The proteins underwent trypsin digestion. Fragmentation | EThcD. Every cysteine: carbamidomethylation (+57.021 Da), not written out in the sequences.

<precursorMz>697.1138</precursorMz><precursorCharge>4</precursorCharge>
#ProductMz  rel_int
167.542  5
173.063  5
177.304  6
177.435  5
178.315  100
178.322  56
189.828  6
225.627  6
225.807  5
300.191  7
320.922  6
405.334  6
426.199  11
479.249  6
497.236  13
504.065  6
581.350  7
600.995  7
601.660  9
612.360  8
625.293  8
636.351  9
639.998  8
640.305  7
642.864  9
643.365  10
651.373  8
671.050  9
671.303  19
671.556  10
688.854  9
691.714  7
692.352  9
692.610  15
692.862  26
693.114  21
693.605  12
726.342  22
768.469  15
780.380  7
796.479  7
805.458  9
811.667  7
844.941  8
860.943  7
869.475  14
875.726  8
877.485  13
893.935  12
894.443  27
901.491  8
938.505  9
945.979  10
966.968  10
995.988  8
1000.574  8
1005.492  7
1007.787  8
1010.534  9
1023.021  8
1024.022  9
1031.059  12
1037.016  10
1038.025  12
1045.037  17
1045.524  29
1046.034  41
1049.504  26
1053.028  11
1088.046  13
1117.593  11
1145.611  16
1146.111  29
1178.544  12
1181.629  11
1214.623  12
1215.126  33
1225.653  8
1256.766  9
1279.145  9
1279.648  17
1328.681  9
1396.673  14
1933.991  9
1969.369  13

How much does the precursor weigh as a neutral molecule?
The value is 2784.426 Da, the product of (m/z − 1.00728) and 4.

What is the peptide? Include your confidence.
YGTSAGATSVHELPNGVQFGLARPEVK (very strong, 99%)

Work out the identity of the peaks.
ion	m/z
c4	426.199
c5	497.236
z5	612.360
c7	625.293
z12++	642.864
z12++ M+1	643.365
parent-H2O++++	692.610
parent-NH3++++	692.862
parent-NH3++++ M+1	693.114
c8	726.342
c16++	780.380
z7	796.479
z16++	869.475
y16++	877.485
c18++	893.935
c20++	995.988
z9	1000.574
z19++	1031.059
c11	1049.504
c22++	1088.046
z22++	1145.611
z22++ M+1	1146.111
c12	1178.544
c24++	1214.623
c24++ M+1	1215.126
c25++	1279.145
c25++ M+1	1279.648
c26++	1328.681

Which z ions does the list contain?
z5, z7, z9, z12, z16, z19 and z22.

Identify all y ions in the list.
y16.

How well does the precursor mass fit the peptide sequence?
Theoretical m/z = 697.1121, thus error = +2.4 ppm.